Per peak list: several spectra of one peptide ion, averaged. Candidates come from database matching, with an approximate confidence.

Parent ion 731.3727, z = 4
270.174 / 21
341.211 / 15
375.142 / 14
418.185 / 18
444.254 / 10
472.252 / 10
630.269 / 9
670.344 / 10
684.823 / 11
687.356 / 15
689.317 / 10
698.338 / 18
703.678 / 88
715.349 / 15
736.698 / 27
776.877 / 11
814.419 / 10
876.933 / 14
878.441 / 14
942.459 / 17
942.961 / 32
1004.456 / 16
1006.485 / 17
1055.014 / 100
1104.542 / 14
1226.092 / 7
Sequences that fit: {"GLVAMGWVPQMSILAHGAVGGFLTHC(cam)GR": 0.90}
PTMs: carbamidomethylation on C26; Formula: C130H204N38O33S3; Share of listed intensity explained: 89%; Bond coverage: 12 of 27
Matched peaks:
y5 630.269
y9 1004.456
y13²⁺ 684.823
y15²⁺ 776.877
y17²⁺ 876.933
y18²⁺ 942.459
y19²⁺ 1006.485
y20²⁺ 1055.014
y20³⁺ 703.678
y21²⁺ 1104.542
y21³⁺ 736.698
y23²⁺ 1226.092
b3 270.174
b4 341.211
b5 472.252
b7 715.349
b8 814.419
y3-NH3 375.142
a5 444.254
a7 687.356
PQMSIL internal 670.344
y18²⁺ 13C 942.961

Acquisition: The sample was prepared from Zea mays. MS/MS fragmentation: CID.